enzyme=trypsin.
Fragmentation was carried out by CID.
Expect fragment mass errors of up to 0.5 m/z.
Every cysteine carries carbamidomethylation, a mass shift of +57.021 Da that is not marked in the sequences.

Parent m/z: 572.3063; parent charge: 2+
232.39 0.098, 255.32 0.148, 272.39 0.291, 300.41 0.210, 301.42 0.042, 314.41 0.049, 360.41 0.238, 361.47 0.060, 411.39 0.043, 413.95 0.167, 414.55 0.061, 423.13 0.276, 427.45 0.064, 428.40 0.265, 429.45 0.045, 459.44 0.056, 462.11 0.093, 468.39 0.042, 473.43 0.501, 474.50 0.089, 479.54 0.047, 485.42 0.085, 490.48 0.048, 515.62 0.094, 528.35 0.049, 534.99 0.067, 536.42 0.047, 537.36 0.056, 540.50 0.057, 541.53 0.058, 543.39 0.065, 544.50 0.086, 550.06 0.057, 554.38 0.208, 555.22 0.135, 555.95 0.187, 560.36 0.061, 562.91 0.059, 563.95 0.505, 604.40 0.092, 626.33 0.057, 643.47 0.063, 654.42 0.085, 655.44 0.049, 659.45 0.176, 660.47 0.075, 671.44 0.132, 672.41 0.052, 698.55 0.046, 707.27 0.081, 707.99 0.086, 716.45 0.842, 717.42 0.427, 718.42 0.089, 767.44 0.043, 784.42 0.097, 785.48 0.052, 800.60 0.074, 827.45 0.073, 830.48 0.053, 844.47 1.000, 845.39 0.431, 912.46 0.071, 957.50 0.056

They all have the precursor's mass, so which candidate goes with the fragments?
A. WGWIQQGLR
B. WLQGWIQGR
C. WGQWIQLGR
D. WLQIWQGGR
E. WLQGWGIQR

WLQGWIQGR, listed as B. The b and y ion matches total 6 for A, 15 for B, 6 for C, 10 for D and 11 for E.

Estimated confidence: very high
Identified fragments: 232.39 is y2, 272.39 is a2, 300.41 is b2, 360.41 is y3, 361.47 is y3+i, 411.39 is b3-NH3, 423.13 is y7²⁺, 428.40 is b3, 429.45 is b3+i, 468.39 is b4-NH3, 473.43 is y4, 474.50 is y4+i, 479.54 is y8²⁺, 485.42 is b4, 643.47 is a5, 654.42 is b5-NH3, 659.45 is y5, 660.47 is y5+i, 671.44 is b5, 672.41 is b5+i, 716.45 is y6, 717.42 is y6+i, 767.44 is b6-NH3, 784.42 is b6, 785.48 is b6+i, 827.45 is y7-NH3, 844.47 is y7, 845.39 is y7+i, 912.46 is b7, 957.50 is y8